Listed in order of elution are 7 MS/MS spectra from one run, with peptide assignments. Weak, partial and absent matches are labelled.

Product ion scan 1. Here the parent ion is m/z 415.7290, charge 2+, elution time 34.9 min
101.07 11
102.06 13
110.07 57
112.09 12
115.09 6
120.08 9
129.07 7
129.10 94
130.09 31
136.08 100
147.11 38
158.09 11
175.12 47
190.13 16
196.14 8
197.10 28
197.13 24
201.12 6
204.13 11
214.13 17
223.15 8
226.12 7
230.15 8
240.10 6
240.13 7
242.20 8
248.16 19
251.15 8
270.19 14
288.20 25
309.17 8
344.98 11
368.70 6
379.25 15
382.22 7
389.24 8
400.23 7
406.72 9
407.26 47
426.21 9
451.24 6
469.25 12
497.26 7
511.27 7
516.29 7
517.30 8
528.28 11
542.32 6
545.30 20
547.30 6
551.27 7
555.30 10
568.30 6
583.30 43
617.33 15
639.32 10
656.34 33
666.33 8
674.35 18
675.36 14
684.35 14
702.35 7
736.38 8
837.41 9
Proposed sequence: GRPASNTK (confidence 0.99)
Theoretical neutral mass: 829.4406 Da
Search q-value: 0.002
Measured neutral mass: 829.443 Da
Cleavage: one end was not made by the enzyme
Order taken from the database: G1-R2, P3-A4
Peak identities:
y1	147.11
y2	248.16
y6	617.33
y6++	309.17
b2	214.13
b4	382.22
b5	469.25
b6	583.30
b7	684.35
y1-H2O	129.10
y1-NH3	130.09
y2-H2O	230.15
b2-NH3	197.10
b5-H2O	451.24
b7-H2O	666.33
a6	555.30
a7	656.34
prec-H2O++	406.72
immonium R-NH3	112.09

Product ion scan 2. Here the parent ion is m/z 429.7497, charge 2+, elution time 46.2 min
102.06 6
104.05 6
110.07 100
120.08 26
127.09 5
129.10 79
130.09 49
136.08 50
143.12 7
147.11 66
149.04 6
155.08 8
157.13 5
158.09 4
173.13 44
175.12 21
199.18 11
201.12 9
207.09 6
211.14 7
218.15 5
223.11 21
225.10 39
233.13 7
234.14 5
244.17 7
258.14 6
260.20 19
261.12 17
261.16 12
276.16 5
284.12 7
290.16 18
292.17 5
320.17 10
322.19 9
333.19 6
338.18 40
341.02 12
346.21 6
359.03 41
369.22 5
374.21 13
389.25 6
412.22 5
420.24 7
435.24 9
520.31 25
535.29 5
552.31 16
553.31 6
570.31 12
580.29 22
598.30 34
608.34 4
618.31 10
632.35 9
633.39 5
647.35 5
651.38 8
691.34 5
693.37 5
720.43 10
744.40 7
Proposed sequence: HSLPYIK via the M+1 peak (confidence 0.99)
Theoretical neutral mass: 856.4807 Da
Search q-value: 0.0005
Measured neutral mass: 857.485 Da (M+1 peak)
Order taken from the database: none
Peak identities:
y1	147.11
y2	260.20
y4	520.31
y5	633.39
y6	720.43
b2	225.10
b3	338.18
b4	435.24
b5	598.30
y1-H2O	129.10
y1-NH3	130.09
b2-H2O	207.09
b3-H2O	320.17
b5-H2O	580.29
b6-H2O	693.37
a5	570.31
prec-H2O++	420.24
internal SL-CO	173.13
internal SL	201.12
internal LP	211.14
internal PY-CO	233.13
internal PY	261.12
internal LPY	374.21
immonium H	110.07
immonium Y	136.08

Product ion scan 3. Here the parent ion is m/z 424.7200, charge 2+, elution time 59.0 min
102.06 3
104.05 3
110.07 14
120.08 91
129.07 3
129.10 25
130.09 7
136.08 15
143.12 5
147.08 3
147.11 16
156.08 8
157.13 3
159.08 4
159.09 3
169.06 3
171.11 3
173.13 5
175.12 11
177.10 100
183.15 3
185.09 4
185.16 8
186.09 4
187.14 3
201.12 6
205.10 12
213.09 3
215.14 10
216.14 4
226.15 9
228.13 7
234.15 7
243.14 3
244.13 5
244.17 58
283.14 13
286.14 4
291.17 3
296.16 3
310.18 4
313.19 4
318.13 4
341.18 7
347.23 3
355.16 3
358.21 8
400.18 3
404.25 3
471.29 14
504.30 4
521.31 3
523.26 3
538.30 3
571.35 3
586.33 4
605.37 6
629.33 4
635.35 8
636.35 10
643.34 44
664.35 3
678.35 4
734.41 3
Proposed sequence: GFGDLNPK via the M+1 peak (confidence 0.99)
Theoretical neutral mass: 846.4236 Da
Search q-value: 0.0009
Measured neutral mass: 847.425 Da (M+1 peak)
Order taken from the database: G1-F2
Peak identities:
y1	147.11
y2	244.17
y3	358.21
y4	471.29
y5	586.33
y6	643.34
b2	205.10
y1-H2O	129.10
y1-NH3	130.09
y2-H2O	226.15
y3-NH3	341.18
a2	177.10
internal LN	228.13
internal GDL	286.14
internal GDLN	400.18
immonium F	120.08

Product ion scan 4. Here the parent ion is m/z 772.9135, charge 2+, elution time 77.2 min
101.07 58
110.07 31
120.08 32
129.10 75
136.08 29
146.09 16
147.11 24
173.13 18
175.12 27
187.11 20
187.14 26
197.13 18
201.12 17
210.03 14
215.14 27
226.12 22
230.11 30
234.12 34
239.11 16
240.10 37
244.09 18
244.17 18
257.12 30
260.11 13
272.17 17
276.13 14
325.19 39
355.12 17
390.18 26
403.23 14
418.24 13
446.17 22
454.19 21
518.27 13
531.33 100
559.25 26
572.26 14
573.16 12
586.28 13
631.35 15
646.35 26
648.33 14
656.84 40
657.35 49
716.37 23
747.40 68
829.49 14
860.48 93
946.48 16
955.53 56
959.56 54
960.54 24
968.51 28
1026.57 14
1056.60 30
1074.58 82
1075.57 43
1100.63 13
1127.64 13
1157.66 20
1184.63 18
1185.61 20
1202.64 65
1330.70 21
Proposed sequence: NFQQAPQVLFSHK via the M+1 peak (confidence 0.60)
Measured neutral mass: 1543.812 Da (M+1 peak)
Peak identities:
y1	147.11
y4	518.27
y5	631.35
y8	955.53
y9	1026.57
b3	390.18
y1-H2O	129.10
a2	234.12
immonium Q	101.07
immonium H	110.07
immonium F	120.08

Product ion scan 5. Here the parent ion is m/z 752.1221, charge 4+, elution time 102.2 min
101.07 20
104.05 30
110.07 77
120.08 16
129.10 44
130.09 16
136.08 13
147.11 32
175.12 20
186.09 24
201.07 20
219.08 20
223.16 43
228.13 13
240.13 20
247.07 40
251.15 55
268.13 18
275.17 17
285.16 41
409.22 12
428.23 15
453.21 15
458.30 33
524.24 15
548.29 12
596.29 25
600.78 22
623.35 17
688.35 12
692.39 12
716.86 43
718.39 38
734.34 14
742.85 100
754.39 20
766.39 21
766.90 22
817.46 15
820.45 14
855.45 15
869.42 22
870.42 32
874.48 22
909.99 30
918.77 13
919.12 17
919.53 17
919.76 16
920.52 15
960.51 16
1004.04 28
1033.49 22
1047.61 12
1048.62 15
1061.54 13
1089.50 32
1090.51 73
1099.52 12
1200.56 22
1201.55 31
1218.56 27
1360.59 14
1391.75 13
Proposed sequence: HLEDTIRNPDIAGVLC[Carbamidomethyl]TDEHGLC[Carbamidomethyl]LGAK via the M+1 peak (confidence 0.99)
Theoretical neutral mass: 3003.4542 Da
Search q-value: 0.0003
Measured neutral mass: 3004.459 Da (M+1 peak)
Order taken from the database: H1-L2, E3-D10, I11-A12, D18-E19, G21-L22, C23-L24, G25-A26
Peak identities:
y1	147.11
y3	275.17
y5	548.29
y7	718.39
y8	855.45
y8++	428.23
y10	1099.52
y11	1200.56
y11++	600.78
y12	1360.59
y25+++	918.77
b2	251.15
b10++	596.29
b12++	688.35
b13++	716.86
b14++	766.39
y1-H2O	129.10
y1-NH3	130.09
a2	223.16
internal AGV	228.13
immonium H	110.07
b14++ 13C	766.90

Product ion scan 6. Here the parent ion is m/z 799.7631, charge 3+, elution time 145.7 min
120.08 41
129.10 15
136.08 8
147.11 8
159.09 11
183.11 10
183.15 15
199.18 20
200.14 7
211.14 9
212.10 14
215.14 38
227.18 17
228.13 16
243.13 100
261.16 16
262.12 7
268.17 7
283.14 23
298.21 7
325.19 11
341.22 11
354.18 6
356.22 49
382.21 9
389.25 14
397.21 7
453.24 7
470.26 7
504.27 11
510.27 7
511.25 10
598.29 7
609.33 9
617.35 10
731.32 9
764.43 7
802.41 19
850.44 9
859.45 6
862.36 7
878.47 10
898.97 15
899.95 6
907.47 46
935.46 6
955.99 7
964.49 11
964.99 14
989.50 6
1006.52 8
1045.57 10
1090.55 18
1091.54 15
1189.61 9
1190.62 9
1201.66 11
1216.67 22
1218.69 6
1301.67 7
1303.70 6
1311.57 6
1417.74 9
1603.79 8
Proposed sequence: IELLNPLGENSPIQNFLDKNK via the M+1 peak (confidence 0.55); IELLN[Deamidated]PLGENSPIQNFLDKNK (confidence 0.45)
The extra dalton could be deamidation or an isotope peak.
Measured neutral mass: 2396.267 Da (M+1 peak)
Peak identities, taking the likeliest candidate:
y1	147.11
y2	261.16
y3	389.25
y4	504.27
y5	617.35
y6	764.43
y7	878.47
y8	1006.52
y10	1216.67
y11	1303.70
y12	1417.74
y14	1603.79
y14++	802.41
y16++	907.47
y17++	964.49
b2	243.13
b3	356.22
y1-H2O	129.10
y8-NH3	989.50
y15-NH3++	850.44
y16-NH3++	898.97
y17-NH3++	955.99
a2	215.14
internal PL-CO	183.15
internal LL-CO	199.18
internal LN-CO	200.14
internal PL	211.14
internal NP	212.10
internal LL	227.18
internal LN	228.13
internal NF	262.12
internal PLG	268.17
internal LNP	325.19
internal LLN	341.22
internal NPLG	382.21
internal PLGE	397.21
internal ELLN	470.26
internal PLGENS	598.29
immonium F	120.08
y17++ 13C	964.99

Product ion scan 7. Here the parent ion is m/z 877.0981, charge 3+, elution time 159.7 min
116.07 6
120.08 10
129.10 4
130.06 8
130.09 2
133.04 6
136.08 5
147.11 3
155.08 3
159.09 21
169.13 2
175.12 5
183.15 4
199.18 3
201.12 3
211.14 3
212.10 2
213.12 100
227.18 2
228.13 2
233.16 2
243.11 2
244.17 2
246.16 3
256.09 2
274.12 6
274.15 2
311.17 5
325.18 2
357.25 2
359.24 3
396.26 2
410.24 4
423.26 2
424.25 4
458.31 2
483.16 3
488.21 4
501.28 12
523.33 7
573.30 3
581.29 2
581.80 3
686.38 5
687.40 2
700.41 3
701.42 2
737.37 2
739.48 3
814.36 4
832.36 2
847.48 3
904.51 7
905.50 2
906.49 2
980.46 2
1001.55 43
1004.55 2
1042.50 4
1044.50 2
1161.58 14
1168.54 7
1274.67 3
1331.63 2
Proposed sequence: IPNVVYYGM[Oxidation]DWLC[Carbamidomethyl]PGFNQVLAR via the M+1 peak (confidence 0.98)
Theoretical neutral mass: 2627.2665 Da
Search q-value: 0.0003
Measured neutral mass: 2628.272 Da (M+1 peak)
Order taken from the database: I1-P2, Y7-G8, M9-D10, N17-Q18
Peak identities:
y1	175.12
y2	246.16
y3	359.24
y4	458.31
y6	700.41
y7	847.48
y8	904.51
y9	1001.55
y9++	501.28
y10	1161.58
y10++	581.29
y11	1274.67
b2	211.14
b3	325.18
b4	424.25
b5	523.33
b6	686.38
b8	906.49
b10	1168.54
y17-H2O++	1044.50
a2	183.15
a4	396.26
internal PG	155.08
internal PN	212.10
internal QV	228.13
internal NQ	243.11
internal LC[Carbamidomethyl]	274.12
internal PNV	311.17
internal PNVV	410.24
internal YGM[Oxidation]D	483.16
immonium F	120.08
immonium C(cam)	133.04
immonium Y	136.08
immonium W	159.09

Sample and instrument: Source species: Dreissena rostriformis bugensis. Digestive gland lysed in urea/thiourea/CHAPS buffer, sonicated, reduced, alkylated and trypsin-digested in solution; nano-LC on PepMap C18 (50 cm) with 170 min gradient; Q Exactive HF-X data-dependent acquisition, top 15. Sample conditions: material: digestive gland. Peptides were generated by digestion with trypsin. MS instrument: Q Exactive HF-X.